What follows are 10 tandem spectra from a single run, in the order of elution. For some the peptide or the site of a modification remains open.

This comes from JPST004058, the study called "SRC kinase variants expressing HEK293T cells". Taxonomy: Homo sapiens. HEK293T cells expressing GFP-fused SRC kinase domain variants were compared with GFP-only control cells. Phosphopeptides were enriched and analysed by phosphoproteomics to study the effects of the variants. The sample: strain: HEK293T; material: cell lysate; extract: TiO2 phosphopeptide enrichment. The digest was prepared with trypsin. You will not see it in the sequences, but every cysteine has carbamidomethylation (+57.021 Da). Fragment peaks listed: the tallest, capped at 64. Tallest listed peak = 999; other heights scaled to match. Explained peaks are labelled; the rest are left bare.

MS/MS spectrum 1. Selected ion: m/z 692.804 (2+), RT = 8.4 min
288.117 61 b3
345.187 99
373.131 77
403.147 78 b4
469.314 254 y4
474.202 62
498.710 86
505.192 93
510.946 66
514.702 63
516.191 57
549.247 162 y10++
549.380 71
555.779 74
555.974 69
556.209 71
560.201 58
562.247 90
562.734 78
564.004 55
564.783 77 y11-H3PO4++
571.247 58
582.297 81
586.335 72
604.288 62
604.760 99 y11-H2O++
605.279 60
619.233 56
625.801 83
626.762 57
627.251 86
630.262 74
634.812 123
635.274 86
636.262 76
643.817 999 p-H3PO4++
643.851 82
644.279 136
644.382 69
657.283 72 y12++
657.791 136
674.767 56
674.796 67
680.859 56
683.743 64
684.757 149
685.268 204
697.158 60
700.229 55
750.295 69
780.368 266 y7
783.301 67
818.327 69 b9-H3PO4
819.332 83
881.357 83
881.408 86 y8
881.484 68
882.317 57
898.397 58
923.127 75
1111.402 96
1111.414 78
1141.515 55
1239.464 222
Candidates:
1) ASEDTTSGS(ph)PPKK 0.90
2) ASEDTTS(ph)GSPPKK 0.10
Localization is not certain.
Modifications: phosphorylation on S9 | Formula: C53H90N15O26P | Protein: Apoptosis inhibitor 5 (API5, Q9BZZ5) | Observed mass: 1383.593 Da | Residues the ladder does not order: S2-E3, S7-S9, P10-K13

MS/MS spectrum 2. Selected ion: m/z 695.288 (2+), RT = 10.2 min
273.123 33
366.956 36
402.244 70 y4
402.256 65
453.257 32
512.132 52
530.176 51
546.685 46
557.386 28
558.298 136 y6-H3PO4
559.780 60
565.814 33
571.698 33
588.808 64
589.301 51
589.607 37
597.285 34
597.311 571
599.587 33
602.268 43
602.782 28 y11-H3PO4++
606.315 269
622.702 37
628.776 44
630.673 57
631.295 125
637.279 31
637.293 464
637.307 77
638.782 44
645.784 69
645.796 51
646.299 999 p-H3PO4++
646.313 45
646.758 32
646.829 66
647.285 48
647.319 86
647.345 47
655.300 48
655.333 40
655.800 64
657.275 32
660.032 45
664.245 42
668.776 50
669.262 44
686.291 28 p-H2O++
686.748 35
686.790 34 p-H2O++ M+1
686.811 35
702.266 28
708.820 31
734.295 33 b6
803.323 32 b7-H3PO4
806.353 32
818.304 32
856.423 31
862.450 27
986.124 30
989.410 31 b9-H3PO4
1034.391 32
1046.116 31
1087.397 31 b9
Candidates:
1) SHRS(ph)SVS(ph)SVGAR 0.30
2) S(ph)HRSSVS(ph)SVGAR 0.15
3) SHRS(ph)SVSS(ph)VGAR 0.15
4) SHRSS(ph)VS(ph)SVGAR 0.10
Localization is not certain.
Observed mass: 1388.561 Da

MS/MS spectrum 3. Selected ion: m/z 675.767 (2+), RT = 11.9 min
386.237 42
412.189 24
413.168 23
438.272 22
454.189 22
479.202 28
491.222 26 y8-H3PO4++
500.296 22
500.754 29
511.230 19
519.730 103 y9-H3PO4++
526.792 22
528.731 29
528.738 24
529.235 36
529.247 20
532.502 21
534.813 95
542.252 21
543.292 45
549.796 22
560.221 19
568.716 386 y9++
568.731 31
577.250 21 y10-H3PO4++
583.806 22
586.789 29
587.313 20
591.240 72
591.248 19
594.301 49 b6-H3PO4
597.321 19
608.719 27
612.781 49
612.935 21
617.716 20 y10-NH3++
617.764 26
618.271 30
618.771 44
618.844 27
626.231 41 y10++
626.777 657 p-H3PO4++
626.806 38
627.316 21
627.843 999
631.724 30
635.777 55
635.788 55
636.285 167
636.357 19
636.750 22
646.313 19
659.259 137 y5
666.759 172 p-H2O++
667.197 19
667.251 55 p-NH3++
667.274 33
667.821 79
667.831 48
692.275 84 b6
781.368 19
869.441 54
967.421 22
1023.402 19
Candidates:
1) VDGPRS(ph)PSY(ph)GR 0.80
2) VDGPRS(ph)PS(ph)YGR 0.10
Localization is not certain.
Protein: Serine/arginine-rich splicing factor 1 (SRSF1, Q07955) | Observed mass: 1349.519 Da

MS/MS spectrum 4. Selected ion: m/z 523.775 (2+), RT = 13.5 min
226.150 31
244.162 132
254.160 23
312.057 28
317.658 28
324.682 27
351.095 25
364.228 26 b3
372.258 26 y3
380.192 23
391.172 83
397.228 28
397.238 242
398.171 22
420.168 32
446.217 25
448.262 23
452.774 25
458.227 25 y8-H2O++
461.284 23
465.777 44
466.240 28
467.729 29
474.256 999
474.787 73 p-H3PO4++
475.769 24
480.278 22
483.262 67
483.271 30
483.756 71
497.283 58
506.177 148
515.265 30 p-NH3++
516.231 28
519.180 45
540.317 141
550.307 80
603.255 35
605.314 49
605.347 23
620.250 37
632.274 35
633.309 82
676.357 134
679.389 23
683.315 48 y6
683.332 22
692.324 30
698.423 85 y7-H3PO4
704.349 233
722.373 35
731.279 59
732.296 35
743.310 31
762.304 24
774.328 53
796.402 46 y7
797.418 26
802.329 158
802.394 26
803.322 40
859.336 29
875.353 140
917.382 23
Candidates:
1) IHLGSS(ph)PKK 0.70
2) IHLGS(ph)SPKK 0.20
Localization is not certain.
Protein: Kinetochore-associated protein DSN1 homolog (DSN1, Q9H410) | Observed mass: 1045.535 Da

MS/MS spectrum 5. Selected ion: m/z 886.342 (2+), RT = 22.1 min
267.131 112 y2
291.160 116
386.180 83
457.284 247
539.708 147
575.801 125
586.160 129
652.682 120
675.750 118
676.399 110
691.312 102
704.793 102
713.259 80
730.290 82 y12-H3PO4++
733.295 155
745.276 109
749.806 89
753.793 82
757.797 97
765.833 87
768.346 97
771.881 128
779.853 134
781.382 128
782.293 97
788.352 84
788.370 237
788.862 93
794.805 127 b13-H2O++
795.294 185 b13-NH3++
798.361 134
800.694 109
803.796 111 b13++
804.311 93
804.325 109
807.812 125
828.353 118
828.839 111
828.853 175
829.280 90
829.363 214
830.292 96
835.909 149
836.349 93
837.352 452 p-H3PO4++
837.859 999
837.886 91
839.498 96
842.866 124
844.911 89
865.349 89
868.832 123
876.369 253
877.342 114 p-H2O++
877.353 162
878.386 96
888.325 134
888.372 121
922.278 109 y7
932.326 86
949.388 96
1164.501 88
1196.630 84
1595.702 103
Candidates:
1) LTKPKS(ph)DES(ph)DEDTF 0.40
2) LT(ph)KPKS(ph)DESDEDTF 0.25
3) LT(ph)KPKSDES(ph)DEDTF 0.10
4) LTKPKSDES(ph)DEDT(ph)F 0.05
Localization is not certain.
Observed mass: 1770.669 Da

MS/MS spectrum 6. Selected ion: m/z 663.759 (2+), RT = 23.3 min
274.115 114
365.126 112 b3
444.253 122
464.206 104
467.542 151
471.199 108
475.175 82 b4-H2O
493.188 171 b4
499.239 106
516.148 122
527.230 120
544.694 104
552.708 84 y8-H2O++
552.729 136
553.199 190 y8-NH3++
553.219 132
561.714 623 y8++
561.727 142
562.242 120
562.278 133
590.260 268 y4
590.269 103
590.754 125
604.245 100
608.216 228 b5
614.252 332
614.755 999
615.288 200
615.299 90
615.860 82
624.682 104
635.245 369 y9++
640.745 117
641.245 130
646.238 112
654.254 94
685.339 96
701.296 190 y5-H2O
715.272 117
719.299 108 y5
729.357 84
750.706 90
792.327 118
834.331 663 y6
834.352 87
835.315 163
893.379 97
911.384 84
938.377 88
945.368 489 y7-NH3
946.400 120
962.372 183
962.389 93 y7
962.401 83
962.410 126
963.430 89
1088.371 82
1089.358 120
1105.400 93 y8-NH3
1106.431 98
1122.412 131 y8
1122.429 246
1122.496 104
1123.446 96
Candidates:
1) GFCQDESIY(ph)K 0.99
Modifications: phosphorylation on Y9 | Formula: C54H80N13O22PS | Protein: DNA topoisomerase 2-binding protein 1 (TOPBP1, Q92547) | Observed mass: 1325.503 Da | Residues the ladder does not order: S7-K10

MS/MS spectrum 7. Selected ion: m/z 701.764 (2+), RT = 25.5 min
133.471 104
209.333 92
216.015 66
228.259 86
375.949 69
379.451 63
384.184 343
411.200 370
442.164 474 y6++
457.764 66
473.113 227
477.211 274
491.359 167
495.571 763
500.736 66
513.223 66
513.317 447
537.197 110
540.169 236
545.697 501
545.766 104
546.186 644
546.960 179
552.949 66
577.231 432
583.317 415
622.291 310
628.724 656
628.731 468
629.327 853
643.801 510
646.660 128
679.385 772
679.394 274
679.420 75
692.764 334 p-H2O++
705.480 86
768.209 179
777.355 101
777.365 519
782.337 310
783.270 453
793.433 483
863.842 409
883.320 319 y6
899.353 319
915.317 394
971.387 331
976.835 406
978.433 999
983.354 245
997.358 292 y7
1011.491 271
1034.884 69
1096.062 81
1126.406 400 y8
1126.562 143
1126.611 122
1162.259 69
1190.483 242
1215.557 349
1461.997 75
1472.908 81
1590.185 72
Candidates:
1) FEENTY(ph)CFGR 0.90
Modifications: phosphorylation on Y6 | Formula: C58H80N15O22PS | Protein: Complex I assembly factor ACAD9, mitochondrial (ACAD9, Q9H845) | Observed mass: 1401.513 Da | Residues the ladder does not order: F1-E2, T5-R10

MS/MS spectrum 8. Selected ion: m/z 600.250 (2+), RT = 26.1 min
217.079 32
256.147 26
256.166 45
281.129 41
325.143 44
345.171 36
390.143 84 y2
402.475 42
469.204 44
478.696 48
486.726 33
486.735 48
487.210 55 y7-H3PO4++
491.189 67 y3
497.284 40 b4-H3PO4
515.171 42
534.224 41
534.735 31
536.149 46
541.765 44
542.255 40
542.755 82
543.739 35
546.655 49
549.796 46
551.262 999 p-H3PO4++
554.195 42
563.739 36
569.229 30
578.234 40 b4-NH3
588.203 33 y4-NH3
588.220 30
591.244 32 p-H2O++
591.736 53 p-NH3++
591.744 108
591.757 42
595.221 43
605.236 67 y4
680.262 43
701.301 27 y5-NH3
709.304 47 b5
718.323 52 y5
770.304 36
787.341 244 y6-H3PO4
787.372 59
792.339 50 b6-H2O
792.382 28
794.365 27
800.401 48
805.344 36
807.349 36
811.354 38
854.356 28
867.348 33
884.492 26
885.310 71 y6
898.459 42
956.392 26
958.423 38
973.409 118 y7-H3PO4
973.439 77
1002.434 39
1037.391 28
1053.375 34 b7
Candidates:
1) KWS(ph)LNTY(ph)K 0.99
Modifications: phosphorylation on S3 and phosphorylation on Y7 | Formula: C49H76N12O19P2 | Protein: Arfaptin-1 (ARFIP1, P53367) | Observed mass: 1198.485 Da | Residues the ladder does not order: K1-W2

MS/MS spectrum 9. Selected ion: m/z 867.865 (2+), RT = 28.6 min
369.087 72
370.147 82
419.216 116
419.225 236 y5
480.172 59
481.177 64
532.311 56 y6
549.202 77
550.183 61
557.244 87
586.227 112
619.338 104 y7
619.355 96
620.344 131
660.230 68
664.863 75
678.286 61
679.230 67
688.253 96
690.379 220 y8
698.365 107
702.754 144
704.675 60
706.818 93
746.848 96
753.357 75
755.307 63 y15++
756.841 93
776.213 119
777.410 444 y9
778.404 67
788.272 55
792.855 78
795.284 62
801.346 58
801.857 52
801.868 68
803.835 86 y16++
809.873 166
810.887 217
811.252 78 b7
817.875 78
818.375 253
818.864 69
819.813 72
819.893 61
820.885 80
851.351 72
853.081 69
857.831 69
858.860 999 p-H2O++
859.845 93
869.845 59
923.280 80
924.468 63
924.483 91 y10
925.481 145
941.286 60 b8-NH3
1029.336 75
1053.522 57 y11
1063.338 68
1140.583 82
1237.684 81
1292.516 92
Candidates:
1) QPSS(ph)DSEFSASLAGSGK 0.45
2) QPSSDS(ph)EFSASLAGSGK 0.35
3) QPS(ph)SDSEFSASLAGSGK 0.20
Localization is not certain.
Protein: Serine/threonine-protein kinase WNK3 (WNK3, Q9BYP7) | Observed mass: 1733.715 Da

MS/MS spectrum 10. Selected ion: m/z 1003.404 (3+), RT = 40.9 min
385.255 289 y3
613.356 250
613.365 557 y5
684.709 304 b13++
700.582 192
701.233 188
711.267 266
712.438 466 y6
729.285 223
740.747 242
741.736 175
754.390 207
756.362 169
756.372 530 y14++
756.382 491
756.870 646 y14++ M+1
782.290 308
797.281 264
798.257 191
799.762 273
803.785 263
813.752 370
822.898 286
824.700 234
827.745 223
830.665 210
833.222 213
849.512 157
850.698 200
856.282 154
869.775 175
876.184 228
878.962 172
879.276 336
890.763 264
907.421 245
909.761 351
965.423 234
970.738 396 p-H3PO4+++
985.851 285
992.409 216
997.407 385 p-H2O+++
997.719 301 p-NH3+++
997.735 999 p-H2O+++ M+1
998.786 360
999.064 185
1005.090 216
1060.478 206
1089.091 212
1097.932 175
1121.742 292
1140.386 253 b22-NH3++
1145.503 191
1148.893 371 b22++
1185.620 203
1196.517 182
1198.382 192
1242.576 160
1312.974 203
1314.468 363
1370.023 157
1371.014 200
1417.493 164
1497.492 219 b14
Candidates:
1) HSTS(ph)GTDEGEDGDEPDDGSNDVVDLLPR 0.20
2) HS(ph)TSGTDEGEDGDEPDDGSNDVVDLLPR 0.20
3) HSTSGT(ph)DEGEDGDEPDDGSNDVVDLLPR 0.10
4) HST(ph)SGTDEGEDGDEPDDGSNDVVDLLPR 0.10
Localization is not certain.
Observed mass: 3007.190 Da